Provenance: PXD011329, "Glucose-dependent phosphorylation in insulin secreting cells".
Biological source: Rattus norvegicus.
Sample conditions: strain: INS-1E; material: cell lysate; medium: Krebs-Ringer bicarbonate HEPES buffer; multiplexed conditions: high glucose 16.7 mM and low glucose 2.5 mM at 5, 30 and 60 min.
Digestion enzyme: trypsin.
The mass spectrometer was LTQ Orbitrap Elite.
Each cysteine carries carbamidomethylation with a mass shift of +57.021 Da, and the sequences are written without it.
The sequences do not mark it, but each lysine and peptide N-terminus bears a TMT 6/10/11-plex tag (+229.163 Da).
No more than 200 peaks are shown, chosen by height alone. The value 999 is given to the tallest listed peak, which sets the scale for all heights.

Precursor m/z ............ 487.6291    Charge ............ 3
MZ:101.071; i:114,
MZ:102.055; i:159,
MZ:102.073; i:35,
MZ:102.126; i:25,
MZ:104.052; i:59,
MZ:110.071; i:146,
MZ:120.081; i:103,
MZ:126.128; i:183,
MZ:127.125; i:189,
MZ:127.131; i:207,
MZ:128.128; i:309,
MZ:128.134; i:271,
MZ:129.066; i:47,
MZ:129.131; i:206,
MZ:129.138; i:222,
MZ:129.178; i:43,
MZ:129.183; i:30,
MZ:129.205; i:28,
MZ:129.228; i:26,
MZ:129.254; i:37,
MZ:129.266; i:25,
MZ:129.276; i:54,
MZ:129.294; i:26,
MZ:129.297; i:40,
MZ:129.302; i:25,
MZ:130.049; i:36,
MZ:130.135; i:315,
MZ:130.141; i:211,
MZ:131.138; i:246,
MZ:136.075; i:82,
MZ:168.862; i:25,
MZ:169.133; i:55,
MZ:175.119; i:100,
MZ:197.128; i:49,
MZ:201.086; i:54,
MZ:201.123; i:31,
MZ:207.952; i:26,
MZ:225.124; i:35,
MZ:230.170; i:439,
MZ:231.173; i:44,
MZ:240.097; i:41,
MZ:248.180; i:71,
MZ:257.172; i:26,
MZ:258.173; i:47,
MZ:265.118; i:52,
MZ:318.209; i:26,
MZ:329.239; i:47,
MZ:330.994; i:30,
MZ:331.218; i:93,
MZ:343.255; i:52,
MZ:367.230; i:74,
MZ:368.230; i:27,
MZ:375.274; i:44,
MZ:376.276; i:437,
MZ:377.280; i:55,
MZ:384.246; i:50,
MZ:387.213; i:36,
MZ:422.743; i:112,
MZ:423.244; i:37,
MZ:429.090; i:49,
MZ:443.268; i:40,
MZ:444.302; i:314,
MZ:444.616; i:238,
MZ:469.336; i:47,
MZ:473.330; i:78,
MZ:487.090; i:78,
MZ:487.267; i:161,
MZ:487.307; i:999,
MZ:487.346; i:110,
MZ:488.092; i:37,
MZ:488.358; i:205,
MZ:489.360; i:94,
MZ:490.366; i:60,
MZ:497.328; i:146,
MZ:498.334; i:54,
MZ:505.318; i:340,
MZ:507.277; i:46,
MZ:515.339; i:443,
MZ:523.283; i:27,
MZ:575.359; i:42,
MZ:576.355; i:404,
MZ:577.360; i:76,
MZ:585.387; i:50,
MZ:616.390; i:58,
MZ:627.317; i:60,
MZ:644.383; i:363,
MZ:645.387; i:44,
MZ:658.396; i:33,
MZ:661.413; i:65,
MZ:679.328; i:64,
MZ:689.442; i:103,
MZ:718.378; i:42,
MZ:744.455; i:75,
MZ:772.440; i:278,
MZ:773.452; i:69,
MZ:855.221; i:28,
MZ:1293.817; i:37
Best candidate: TIAEQLAEK (firm)
Monoisotopic mass: 1459.8652 Da
Error: +0.2 ppm
Matched intensity: 66%
Protein: Probable ATP-dependent RNA helicase DDX46 (Ddx46, Q62780)
Residues: 896-904
Precursor neutral mass: 1459.865 Da
Order not shown by the fragments: none
Peak identities:
mz,ion
101.071,immonium Q
102.055,immonium E
126.128,reporter
127.125,reporter
127.131,reporter
128.128,reporter
128.134,reporter
129.131,reporter
129.138,reporter
130.135,reporter
130.141,reporter
131.138,reporter
201.086,internal AE
230.170,whole tag
231.173,whole tag isotope
331.218,b1+
376.276,y1+
377.280,y1+ isotope
444.302,b2+
487.307,y2-H2O+
497.328,b3-H2O+
498.334,b3-H2O+ isotope
505.318,y2+
515.339,b3+
576.355,y3+
577.360,y3+ isotope
616.390,a4+
644.383,b4+
645.387,b4+ isotope
689.442,y4+
772.440,b5+